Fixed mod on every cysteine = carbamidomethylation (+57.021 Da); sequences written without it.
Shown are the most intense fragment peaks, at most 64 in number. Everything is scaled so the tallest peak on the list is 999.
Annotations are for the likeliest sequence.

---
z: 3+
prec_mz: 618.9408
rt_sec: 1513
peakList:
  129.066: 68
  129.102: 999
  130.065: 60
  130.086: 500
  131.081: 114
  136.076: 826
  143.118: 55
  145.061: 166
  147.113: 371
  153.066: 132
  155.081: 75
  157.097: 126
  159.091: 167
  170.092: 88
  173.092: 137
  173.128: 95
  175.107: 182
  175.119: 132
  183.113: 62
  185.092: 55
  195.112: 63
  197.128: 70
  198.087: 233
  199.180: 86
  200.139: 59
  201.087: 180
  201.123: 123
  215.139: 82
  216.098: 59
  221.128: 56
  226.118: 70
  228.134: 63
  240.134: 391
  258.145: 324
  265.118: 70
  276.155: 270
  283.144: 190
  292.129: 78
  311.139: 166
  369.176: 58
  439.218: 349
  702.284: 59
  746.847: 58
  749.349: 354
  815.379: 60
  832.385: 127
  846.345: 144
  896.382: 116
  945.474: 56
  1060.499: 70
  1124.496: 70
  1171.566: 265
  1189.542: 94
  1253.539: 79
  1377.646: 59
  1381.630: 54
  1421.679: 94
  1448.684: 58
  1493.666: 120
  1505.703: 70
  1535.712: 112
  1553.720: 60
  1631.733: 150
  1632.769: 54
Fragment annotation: {"y_1-H2O": 129.102, "y_1-NH3": 130.086, "Y immonium": 136.076, "b_2": 145.061, "y_1": 147.113, "AE-CO internal": 173.092, "b_3-H2O": 198.087, "AE internal": 201.087, "b_3": 216.098, "y_2-H2O": 258.145, "y_2": 276.155, "YF-CO internal": 283.144, "YF internal": 311.139, "y_3": 439.218, "y_5": 749.349, "y_6-CH4SO": 832.385, "b_8": 846.345, "y_6": 896.382, "y_7-CH4SO": 945.474, "y_8-CH4SO": 1060.499, "y_8": 1124.496, "y_9-CH4SO": 1189.542, "y_9": 1253.539, "y_10": 1381.630}
Assignment: GSAEEKEDLM[Oxidation]YFYEK
Posterior probability: 99%
Modifications: oxidation on M10; Formula: C82H119N17O30S; Calculated monoisotopic mass: 1853.8029 Da; Precursor error: -1.3 ppm; Protein's organism: Plasmodium falciparum; Residues whose order the peaks leave open: G1-S2, Y11-F12

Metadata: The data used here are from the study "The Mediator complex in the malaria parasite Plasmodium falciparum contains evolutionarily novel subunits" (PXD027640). Sample source (organism): Plasmodium falciparum 3D7. Digestion enzyme: trypsin. Measurements were performed with Q Exactive as the instrument.